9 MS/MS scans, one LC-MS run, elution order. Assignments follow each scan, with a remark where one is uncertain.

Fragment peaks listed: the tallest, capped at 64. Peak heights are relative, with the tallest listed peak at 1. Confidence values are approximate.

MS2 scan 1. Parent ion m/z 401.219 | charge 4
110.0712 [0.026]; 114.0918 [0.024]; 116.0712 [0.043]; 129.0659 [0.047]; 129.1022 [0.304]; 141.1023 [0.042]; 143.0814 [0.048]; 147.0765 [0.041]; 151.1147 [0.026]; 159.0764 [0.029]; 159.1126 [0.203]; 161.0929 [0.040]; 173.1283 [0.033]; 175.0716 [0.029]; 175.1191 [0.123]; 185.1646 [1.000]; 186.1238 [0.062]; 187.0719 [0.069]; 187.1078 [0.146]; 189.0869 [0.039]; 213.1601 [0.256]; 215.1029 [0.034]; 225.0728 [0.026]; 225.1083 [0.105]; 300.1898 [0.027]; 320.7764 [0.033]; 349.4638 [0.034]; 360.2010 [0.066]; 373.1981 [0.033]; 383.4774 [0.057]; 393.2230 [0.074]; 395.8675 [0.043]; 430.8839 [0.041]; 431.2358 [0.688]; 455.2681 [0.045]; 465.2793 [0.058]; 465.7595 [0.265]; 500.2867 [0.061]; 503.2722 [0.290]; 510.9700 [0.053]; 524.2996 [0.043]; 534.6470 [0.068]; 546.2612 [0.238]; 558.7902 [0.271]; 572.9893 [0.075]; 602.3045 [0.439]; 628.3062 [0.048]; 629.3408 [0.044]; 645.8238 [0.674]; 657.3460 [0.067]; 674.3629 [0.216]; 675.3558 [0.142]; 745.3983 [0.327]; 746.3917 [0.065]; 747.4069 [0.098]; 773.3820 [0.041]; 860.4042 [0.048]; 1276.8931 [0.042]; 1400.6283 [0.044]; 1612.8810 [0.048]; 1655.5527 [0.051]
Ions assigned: 175.1191 [y1] | 360.2010 [y3] | 431.2358 [y4] | 546.2612 [y5] | 674.3629 [y6] | 745.3983 [y7] | 373.1981 [y7^2+] | 465.7595 [y9^2+] | 558.7902 [y11^2+] | 602.3045 [y12^2+] | 645.8238 [y13^2+] | 430.8839 [y13^3+] | 213.1601 [b2] | 185.1646 [a2] | 129.0659 [internal AG] | 147.0765 [internal SS-CO] | 159.0764 [internal GE-CO] | 159.1126 [internal VS-CO] | 175.0716 [internal SS] | 186.1238 [internal GK] | 187.0719 [internal GE] | 187.1078 [internal VS] | 300.1898 [internal LVS]
Matches:
  VLVSSGEGKAKDAGQR	99%
Modified residues: none; Formula: C66H116N22O24; Share of listed intensity explained: 68%; Neutral mass: 1600.847 Da

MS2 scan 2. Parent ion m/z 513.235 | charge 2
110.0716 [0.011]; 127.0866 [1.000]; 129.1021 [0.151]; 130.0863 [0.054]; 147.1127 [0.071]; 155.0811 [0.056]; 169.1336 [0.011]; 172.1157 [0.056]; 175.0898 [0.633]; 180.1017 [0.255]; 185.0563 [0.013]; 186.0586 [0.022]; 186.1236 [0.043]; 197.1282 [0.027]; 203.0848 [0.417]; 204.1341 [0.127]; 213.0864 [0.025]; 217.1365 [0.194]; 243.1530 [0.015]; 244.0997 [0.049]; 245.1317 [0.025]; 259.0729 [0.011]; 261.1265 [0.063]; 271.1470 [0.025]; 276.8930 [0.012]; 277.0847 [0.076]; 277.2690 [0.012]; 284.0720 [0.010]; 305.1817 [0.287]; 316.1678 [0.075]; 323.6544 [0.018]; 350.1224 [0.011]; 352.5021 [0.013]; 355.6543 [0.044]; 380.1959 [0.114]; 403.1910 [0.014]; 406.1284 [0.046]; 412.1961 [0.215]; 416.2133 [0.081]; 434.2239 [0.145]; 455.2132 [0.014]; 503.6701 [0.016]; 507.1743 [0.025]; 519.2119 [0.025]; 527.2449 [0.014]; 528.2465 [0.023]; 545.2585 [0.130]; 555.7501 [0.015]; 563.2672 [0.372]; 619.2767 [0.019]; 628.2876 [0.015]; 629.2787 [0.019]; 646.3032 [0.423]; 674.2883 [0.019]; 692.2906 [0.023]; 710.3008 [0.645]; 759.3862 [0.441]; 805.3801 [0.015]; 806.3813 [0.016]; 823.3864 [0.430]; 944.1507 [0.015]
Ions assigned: 147.1127 [y1] | 204.1341 [y2] | 305.1817 [y3] | 434.2239 [y4] | 563.2672 [y5] | 710.3008 [y6] | 355.6543 [y6^2+] | 823.3864 [y7] | 412.1961 [y7^2+] | 203.0848 [b2] | 316.1678 [b3] | 129.1021 [y1-H2O] | 130.0863 [y1-NH3] | 186.1236 [y2-H2O] | 416.2133 [y4-H2O] | 545.2585 [y5-H2O] | 646.3032 [y6-CH4SO] | 692.2906 [y6-H2O] | 323.6544 [y6-CH4SO^2+] | 759.3862 [y7-CH4SO] | 805.3801 [y7-H2O] | 380.1959 [y7-CH4SO^2+] | 403.1910 [y7-H2O^2+] | 528.2465 [b5-CH4SO] | 175.0898 [a2] | 217.1365 [internal MI-CO] | 245.1317 [internal MI] | 259.0729 [internal M(+15.99)E-H2O] | 261.1265 [internal IM(+15.99)] | 277.0847 [internal M(+15.99)E] | 406.1284 [internal M(+15.99)EE] | 507.1743 [internal M(+15.99)EET] | 519.2119 [internal IM(+15.99)EE]
Matches:
  AMIM(+15.99)EETGK	99%
Modified residues: oxidation on M4; Formula: C41H72N10O16S2; Share of listed intensity explained: 75%; Neutral mass: 1024.455 Da

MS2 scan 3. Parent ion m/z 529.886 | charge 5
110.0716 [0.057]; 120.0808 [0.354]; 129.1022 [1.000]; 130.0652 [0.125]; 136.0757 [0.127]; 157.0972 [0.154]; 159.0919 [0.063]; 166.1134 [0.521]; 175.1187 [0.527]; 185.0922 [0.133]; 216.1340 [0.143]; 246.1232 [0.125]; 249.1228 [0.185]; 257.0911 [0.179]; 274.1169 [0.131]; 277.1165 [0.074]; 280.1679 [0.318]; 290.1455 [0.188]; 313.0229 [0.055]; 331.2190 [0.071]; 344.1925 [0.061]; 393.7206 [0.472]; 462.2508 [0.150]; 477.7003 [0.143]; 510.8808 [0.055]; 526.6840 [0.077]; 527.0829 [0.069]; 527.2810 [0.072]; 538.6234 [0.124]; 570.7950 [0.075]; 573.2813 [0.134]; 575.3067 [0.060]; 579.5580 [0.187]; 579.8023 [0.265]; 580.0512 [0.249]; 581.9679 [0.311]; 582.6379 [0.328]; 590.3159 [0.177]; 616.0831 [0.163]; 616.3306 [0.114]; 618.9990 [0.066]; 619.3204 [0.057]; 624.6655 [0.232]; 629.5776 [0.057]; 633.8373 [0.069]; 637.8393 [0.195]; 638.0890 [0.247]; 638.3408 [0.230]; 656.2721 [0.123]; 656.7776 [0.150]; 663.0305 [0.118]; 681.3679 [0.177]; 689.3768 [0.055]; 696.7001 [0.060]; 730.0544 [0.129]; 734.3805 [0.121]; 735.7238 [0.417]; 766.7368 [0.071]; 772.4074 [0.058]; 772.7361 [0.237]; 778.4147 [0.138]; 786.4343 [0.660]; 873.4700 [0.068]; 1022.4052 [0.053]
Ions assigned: 175.1187 [y1] | 331.2190 [y2] | 166.1134 [y2^2+] | 280.1679 [y4^2+] | 570.7950 [y9^2+] | 581.9679 [y14^3+] | 624.6655 [y15^3+] | 681.3679 [y17^3+] | 735.7238 [y18^3+] | 778.4147 [y19^3+] | 185.0922 [b2] | 157.0972 [b3^2+] | 575.3067 [b15^3+] | 772.4074 [b20^3+] | 734.3805 [y12-NH3^2+] | 344.1925 [internal SKQ] | 120.0808 [F immonium] | 136.0757 [Y immonium]
Matches:
  PSKQYGLKMKTSRAFFSEVERR	99%
Modified residues: none; Formula: C117H189N35O33S; Share of listed intensity explained: 33%; Neutral mass: 2644.394 Da

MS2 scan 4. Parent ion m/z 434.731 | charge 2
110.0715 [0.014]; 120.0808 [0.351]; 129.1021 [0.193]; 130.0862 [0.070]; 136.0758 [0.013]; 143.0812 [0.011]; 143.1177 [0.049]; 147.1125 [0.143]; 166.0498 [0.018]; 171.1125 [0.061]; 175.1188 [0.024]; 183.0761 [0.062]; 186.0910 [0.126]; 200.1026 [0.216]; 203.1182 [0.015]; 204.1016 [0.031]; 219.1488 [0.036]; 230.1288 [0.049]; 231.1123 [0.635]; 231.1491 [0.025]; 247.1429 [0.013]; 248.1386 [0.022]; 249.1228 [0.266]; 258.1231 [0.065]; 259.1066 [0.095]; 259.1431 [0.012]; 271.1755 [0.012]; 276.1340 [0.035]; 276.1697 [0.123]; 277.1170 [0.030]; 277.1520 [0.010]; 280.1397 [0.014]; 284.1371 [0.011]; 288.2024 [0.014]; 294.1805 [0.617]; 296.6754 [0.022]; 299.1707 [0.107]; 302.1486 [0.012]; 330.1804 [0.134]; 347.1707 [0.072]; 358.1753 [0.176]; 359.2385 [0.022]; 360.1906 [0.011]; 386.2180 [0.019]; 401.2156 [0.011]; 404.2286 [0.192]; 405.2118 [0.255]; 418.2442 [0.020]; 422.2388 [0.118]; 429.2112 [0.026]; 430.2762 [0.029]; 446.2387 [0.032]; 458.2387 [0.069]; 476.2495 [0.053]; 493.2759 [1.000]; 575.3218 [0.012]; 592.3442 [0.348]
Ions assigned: 147.1125 [y1] | 294.1805 [y2] | 422.2388 [y3] | 493.2759 [y4] | 247.1429 [y4^2+] | 592.3442 [y5] | 296.6754 [y5^2+] | 277.1170 [b2] | 129.1021 [y1-H2O] | 130.0862 [y1-NH3] | 276.1697 [y2-H2O] | 277.1520 [y2-NH3] | 404.2286 [y3-H2O] | 405.2118 [y3-NH3] | 476.2495 [y4-NH3] | 575.3218 [y5-NH3] | 259.1066 [b2-H2O] | 358.1753 [b3-H2O] | 429.2112 [b4-H2O] | 249.1228 [a2] | 143.1177 [internal VA-CO] | 171.1125 [internal VA] | 200.1026 [internal AQ] | 248.1386 [internal QF-CO] | 276.1340 [internal QF] | 299.1707 [internal VAQ] | 347.1707 [internal AQF] | 446.2387 [internal FVAQ] | 120.0808 [F immonium]
Matches:
  EFVAQFK	99%
Modified residues: none; Formula: C42H61N9O11; Share of listed intensity explained: 76%; Neutral mass: 867.447 Da

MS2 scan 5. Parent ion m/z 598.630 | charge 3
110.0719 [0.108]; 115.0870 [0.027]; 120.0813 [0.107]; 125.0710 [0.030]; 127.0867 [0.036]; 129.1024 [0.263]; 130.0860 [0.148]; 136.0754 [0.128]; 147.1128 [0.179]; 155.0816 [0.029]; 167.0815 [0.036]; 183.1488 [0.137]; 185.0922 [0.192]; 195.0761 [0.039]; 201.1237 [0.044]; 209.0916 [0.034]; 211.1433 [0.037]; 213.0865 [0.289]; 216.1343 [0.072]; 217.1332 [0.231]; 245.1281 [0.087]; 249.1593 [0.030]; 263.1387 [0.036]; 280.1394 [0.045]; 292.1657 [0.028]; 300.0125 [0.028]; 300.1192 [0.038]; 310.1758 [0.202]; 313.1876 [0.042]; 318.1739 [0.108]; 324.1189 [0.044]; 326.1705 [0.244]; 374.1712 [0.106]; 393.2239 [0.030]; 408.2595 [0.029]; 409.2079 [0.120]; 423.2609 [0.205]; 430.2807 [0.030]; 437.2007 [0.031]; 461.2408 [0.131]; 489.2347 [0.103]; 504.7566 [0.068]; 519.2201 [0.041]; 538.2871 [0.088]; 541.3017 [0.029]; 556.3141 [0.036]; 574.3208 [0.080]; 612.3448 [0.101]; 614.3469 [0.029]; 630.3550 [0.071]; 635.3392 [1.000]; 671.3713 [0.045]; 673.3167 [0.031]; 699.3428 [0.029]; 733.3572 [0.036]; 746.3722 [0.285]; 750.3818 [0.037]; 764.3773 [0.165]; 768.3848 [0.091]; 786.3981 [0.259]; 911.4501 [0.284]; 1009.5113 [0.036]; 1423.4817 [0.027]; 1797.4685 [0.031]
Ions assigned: 147.1128 [y1] | 310.1758 [y2] | 423.2609 [y3] | 538.2871 [y4] | 635.3392 [y5] | 318.1739 [y5^2+] | 764.3773 [y6] | 911.4501 [y7] | 504.7566 [y8^2+] | 786.3981 [b7] | 129.1024 [y1-H2O] | 130.0860 [y1-NH3] | 292.1657 [y2-H2O] | 746.3722 [y6-H2O] | 768.3848 [b7-H2O] | 127.0867 [internal GP-CO] | 155.0816 [internal GP] | 185.0922 [internal PD-CO] | 213.0865 [internal PD] | 217.1332 [internal PF-CO] | 245.1281 [internal PF] | 326.1705 [internal PDL] | 374.1712 [internal PFE] | 489.2347 [internal PDLY] | 120.0813 [F immonium] | 136.0754 [Y immonium]
Matches:
  (+43.01)-PMRITSGPFEPDLYK	90%
Modified residues: carbamylation on the N-terminus; Formula: C81H124N20O24S; Share of listed intensity explained: 73%; Neutral mass: 1792.868 Da

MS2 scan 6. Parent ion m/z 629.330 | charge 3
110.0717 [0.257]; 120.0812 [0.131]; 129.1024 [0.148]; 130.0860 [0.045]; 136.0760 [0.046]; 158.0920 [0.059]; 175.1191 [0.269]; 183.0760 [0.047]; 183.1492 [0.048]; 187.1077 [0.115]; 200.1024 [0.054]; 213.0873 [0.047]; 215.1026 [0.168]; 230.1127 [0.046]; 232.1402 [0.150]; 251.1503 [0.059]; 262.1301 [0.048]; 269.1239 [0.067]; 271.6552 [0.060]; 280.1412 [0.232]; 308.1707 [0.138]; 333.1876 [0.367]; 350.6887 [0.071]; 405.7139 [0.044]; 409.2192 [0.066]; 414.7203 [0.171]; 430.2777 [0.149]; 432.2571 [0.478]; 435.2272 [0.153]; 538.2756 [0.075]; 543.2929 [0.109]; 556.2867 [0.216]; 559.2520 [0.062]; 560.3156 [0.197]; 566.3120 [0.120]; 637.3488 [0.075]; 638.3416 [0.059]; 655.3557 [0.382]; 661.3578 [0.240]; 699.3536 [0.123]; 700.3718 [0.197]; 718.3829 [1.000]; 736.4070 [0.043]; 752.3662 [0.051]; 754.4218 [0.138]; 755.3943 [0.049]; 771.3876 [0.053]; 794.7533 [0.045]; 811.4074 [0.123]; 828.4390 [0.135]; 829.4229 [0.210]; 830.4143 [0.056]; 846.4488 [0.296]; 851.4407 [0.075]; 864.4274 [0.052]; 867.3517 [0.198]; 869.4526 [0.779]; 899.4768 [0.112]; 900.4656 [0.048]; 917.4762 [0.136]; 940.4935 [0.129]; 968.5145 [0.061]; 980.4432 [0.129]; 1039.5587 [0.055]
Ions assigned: 175.1191 [y1] | 232.1402 [y2] | 333.1876 [y3] | 432.2571 [y4] | 560.3156 [y5] | 661.3578 [y6] | 718.3829 [y7] | 846.4488 [y8] | 917.4762 [y9] | 308.1707 [b3] | 409.2192 [b4] | 556.2867 [b5] | 655.3557 [b6] | 754.4218 [b7] | 869.4526 [b8] | 435.2272 [b8^2+] | 968.5145 [b9] | 1039.5587 [b10] | 158.0920 [y1-NH3] | 543.2929 [y5-NH3] | 271.6552 [y5-H2O^2+] | 700.3718 [y7-H2O] | 350.6887 [y7-H2O^2+] | 828.4390 [y8-H2O] | 829.4229 [y8-NH3] | 414.7203 [y8-H2O^2+] | 899.4768 [y9-H2O] | 900.4656 [y9-NH3] | 538.2756 [b5-H2O] | 637.3488 [b6-H2O] | 736.4070 [b7-H2O] | 851.4407 [b8-H2O] | 187.1077 [internal VD-CO] | 200.1024 [internal AQ] | 215.1026 [internal VD] | 230.1127 [internal TQ] | 110.0717 [H immonium] | 120.0812 [F immonium]
Matches:
  VAHTFVVDVAQGTQVTGR as its M+1 isotope	90%
Modified residues: none; Formula: C82H133N25O26; Share of listed intensity explained: 77%; Neutral mass: 1884.968 Da (M+1 peak)

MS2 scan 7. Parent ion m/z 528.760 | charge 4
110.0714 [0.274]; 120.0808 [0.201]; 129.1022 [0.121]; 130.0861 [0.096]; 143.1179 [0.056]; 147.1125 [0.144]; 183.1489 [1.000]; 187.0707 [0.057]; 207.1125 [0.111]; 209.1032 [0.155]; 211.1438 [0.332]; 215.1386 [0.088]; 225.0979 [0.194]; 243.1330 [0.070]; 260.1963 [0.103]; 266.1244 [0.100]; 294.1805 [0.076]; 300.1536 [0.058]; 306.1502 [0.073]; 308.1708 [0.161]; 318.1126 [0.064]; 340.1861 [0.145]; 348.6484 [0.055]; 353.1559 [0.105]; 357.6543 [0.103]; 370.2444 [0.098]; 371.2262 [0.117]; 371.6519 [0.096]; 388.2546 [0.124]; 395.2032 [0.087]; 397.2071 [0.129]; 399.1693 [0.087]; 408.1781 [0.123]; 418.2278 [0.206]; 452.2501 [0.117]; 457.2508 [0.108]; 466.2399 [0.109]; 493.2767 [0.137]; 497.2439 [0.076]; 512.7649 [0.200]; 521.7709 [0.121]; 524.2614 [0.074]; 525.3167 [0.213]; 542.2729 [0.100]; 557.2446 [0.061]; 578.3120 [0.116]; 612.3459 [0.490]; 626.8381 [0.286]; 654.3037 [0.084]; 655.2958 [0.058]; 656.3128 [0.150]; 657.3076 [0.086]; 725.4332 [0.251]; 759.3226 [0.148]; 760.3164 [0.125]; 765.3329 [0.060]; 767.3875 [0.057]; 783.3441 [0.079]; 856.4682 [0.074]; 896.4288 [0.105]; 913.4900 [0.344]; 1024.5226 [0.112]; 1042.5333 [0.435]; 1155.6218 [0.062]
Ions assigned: 147.1125 [y1] | 260.1963 [y2] | 388.2546 [y3] | 525.3167 [y4] | 612.3459 [y5] | 725.4332 [y6] | 856.4682 [y7] | 913.4900 [y8] | 457.2508 [y8^2+] | 1042.5333 [y9] | 521.7709 [y9^2+] | 1155.6218 [y10] | 578.3120 [y10^2+] | 626.8381 [y11^2+] | 418.2278 [y11^3+] | 129.1022 [y1-H2O] | 130.0861 [y1-NH3] | 370.2444 [y3-H2O] | 371.2262 [y3-NH3] | 1024.5226 [y9-H2O] | 512.7649 [y9-H2O^2+] | 183.1489 [internal PI-CO] | 187.0707 [internal EG] | 211.1438 [internal PI] | 215.1386 [internal IE-CO] | 225.0979 [internal HS] | 243.1330 [internal IE] | 266.1244 [internal HQ] | 300.1536 [internal IEG] | 318.1126 [internal EGM] | 340.1861 [internal PIE] | 353.1559 [internal SHQ] | 397.2071 [internal PIEG] | 466.2399 [internal LSHQ] | 110.0714 [H immonium] | 120.0808 [F immonium]
Matches:
  (+42.01)-AHSFNC(+57.02)TPIEGMLSHQLK	90%
Modified residues: acetylation on the N-terminus and carbamidomethylation on C6; Formula: C91H142N26O28S2; Share of listed intensity explained: 71%; Neutral mass: 2111.011 Da

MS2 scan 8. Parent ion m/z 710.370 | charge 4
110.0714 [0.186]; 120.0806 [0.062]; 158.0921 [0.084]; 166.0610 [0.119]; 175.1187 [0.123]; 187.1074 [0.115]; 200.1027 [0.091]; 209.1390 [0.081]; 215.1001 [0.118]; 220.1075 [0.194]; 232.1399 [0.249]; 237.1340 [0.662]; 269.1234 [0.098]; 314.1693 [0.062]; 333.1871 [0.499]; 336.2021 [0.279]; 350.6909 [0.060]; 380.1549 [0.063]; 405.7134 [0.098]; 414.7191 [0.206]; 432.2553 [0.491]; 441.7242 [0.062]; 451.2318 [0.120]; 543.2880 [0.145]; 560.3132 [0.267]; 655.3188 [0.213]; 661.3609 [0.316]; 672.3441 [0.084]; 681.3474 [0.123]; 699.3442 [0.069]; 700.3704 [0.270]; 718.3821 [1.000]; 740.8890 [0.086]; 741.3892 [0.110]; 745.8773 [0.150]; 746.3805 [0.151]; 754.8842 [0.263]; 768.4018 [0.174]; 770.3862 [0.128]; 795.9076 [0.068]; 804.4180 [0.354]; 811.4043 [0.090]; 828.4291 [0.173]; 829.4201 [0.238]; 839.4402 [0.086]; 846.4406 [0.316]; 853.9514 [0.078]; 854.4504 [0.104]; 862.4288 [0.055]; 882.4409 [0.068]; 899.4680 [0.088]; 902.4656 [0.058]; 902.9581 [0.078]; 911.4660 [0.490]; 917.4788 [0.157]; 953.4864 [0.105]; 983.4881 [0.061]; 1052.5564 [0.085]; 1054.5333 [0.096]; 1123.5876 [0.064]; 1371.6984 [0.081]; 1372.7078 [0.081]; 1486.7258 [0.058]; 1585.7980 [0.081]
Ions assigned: 175.1187 [y1] | 232.1399 [y2] | 333.1871 [y3] | 432.2553 [y4] | 560.3132 [y5] | 661.3609 [y6] | 718.3821 [y7] | 846.4406 [y8] | 917.4788 [y9] | 237.1340 [b2] | 336.2021 [b3] | 451.2318 [b4] | 655.3188 [b6] | 768.4018 [b7] | 839.4402 [b8] | 953.4864 [b9] | 1052.5564 [b10] | 1123.5876 [b11] | 681.3474 [b13^2+] | 754.8842 [b14^2+] | 804.4180 [b15^2+] | 853.9514 [b16^2+] | 911.4660 [b17^2+] | 158.0921 [y1-NH3] | 543.2880 [y5-NH3] | 700.3704 [y7-H2O] | 350.6909 [y7-H2O^2+] | 828.4291 [y8-H2O] | 829.4201 [y8-NH3] | 414.7191 [y8-H2O^2+] | 899.4680 [y9-H2O] | 672.3441 [b13-H2O^2+] | 745.8773 [b14-H2O^2+] | 795.9076 [b15-NH3^2+] | 902.4656 [b17-H2O^2+] | 902.9581 [b17-NH3^2+] | 209.1390 [a2] | 187.1074 [internal VD-CO] | 200.1027 [internal AQ] | 215.1001 [internal VD] | 314.1693 [internal VVD] | 110.0714 [H immonium] | 120.0806 [F immonium] | 746.3805 [b14-H2O^2+ iso1] | 854.4504 [b16^2+ iso1]
Matches:
  VHVDGFIANVAHTFVVDVAQGTQVTGR as its M+1 isotope	90%
Modified residues: none; Formula: C126H197N37O38; Share of listed intensity explained: 84%; Neutral mass: 2837.451 Da (M+1 peak)

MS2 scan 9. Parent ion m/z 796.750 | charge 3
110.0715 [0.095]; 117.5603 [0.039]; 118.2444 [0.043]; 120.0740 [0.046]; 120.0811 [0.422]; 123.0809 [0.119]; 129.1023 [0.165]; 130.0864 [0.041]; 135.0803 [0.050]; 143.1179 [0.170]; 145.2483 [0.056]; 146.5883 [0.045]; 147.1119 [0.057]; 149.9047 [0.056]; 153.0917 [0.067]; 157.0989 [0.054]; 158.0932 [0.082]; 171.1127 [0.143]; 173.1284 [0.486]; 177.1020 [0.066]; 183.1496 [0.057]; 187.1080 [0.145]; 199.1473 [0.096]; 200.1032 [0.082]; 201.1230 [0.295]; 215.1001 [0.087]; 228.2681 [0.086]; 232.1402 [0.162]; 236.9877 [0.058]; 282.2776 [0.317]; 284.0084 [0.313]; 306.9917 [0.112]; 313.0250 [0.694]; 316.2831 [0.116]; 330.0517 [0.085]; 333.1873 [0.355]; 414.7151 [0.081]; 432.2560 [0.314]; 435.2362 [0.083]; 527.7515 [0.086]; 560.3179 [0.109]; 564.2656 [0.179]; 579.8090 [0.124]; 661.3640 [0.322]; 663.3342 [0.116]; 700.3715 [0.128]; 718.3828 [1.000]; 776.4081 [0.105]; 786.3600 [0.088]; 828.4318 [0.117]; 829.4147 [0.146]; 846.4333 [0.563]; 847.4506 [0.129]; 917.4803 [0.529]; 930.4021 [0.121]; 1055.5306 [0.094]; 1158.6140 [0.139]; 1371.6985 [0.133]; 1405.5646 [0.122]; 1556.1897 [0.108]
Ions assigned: 232.1402 [y2] | 333.1873 [y3] | 432.2560 [y4] | 560.3179 [y5] | 661.3640 [y6] | 718.3828 [y7] | 846.4333 [y8] | 917.4803 [y9] | 1371.6985 [b13] | 158.0932 [y1-NH3] | 700.3715 [y7-H2O] | 828.4318 [y8-H2O] | 829.4147 [y8-NH3] | 414.7151 [y8-H2O^2+] | 177.1020 [a2] | 143.1179 [internal VA-CO] | 171.1127 [internal VA] | 173.1284 [internal VT-CO] | 187.1080 [internal VD-CO] | 200.1032 [internal AQ] | 201.1230 [internal VT] | 215.1001 [internal VD] | 110.0715 [H immonium] | 120.0811 [F immonium]
Matches:
  GFIANVAHTFVVDVAQGTQVTGR as its M+1 isotope	70%
  GFIAN(+0.98)VAHTFVVDVAQGTQVTGR	20%
Neutral mass: 2387.228 Da (M+1 peak)

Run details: Sample: Homo sapiens. Fragment ions were generated by HCD.